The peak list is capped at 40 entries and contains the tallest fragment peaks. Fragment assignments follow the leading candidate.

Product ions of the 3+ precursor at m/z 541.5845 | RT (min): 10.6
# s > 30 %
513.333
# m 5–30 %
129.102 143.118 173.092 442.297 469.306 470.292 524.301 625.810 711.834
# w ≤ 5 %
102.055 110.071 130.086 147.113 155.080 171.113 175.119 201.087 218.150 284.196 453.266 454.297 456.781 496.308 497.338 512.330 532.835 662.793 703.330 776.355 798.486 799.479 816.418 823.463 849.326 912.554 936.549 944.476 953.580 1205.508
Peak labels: 147.113 y1 +K, 218.150 y2 +A, 625.810 y11^2+, 711.834 y13^2+ +GD, 776.355 y14^2+ +E, 201.087 b2 +AE, 129.102 y1-18, 130.086 y1-17, 173.092 a2, 102.055 imm. E
Possible peptides:
1. AEGDLRENGGYQDAK | strong, 90%
Precursor mass error: -1.0 ppm | Share of listed intensity explained: 21% | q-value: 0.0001 | Taxon: Akkermansia muciniphila | Precursor neutral mass: 1621.732 Da | Residues the ladder does not order: G3-D4, L5-D13

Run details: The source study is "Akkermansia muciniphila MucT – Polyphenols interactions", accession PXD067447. organism=Akkermansia muciniphila ATCC BAA-835. Experimental condition: strain: MucT (ATCC BAA-835); material: cells; medium: basal medium; treatment: vehicle control; time: 21 h. The sample was digested using trypsin. The peptide ions were fragmented by HCD; the mass spectrometer was Orbitrap Exploris 480.